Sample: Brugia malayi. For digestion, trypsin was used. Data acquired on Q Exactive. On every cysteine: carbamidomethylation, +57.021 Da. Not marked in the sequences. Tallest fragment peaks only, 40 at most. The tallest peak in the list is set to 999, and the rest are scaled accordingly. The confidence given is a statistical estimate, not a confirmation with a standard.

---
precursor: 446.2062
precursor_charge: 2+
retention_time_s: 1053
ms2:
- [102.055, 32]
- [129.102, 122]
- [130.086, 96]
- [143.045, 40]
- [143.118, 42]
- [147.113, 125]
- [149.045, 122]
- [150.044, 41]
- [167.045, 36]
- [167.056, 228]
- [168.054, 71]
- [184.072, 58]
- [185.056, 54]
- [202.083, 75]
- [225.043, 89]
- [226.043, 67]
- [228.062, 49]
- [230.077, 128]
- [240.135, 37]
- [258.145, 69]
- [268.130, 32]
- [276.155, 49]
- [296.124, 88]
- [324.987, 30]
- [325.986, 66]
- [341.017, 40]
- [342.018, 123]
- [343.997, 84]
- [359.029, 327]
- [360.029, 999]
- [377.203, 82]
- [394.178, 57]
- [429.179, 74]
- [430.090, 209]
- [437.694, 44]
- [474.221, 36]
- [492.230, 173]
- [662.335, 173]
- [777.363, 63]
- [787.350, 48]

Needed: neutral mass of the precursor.
890.398 Da, from (m/z − 1.00728) × 2.

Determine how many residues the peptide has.
Number of residues: 8.

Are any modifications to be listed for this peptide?
No modifications to list.

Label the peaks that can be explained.
147.11 y1+, 276.16 y2+, 377.20 y3+, 492.23 y4+, 662.34 y6+, 777.36 y7+, 230.08 b2+, 129.10 y1-H2O+, 130.09 y1-NH3+, 258.15 y2-H2O+, 474.22 y4-H2O+, 202.08 a2+, 437.69 precursor-NH3++, 102.06 E immonium

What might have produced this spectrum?
NDGIDTEK
Certainty: secure, 99%

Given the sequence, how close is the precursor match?
Referenced to the computed m/z of 446.2063, the error is -0.3 ppm.

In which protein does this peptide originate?
Cathepsin L-like (Bma-cpl-1.1, Q75PZ5), residues 223 to 230; number of other genes with the same peptide: 1.